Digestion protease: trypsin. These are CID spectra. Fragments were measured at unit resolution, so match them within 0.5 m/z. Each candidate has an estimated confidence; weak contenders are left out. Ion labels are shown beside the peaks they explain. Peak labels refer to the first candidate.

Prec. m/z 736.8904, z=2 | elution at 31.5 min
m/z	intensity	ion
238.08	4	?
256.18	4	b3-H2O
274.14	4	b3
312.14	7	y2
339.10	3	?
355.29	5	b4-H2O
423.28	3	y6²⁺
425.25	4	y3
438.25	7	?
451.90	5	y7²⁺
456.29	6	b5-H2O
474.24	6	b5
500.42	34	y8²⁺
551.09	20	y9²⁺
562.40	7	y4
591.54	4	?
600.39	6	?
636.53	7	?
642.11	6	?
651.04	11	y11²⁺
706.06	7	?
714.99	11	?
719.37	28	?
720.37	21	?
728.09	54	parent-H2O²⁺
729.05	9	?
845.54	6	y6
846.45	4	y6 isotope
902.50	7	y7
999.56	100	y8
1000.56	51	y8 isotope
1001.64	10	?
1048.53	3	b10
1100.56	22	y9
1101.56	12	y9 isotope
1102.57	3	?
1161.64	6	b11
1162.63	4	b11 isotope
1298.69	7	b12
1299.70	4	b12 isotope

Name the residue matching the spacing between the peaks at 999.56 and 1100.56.
Difference 101.00, in line with threonine (T) (residue mass 101.05).

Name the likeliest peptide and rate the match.
ATTVTPGPWHIHR, probability 99%

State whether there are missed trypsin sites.
No missed cleavages.

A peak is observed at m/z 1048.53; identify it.
m/z 1048.53 is b10: the first 10 residues (ATTVTPGPWH), charge 1+.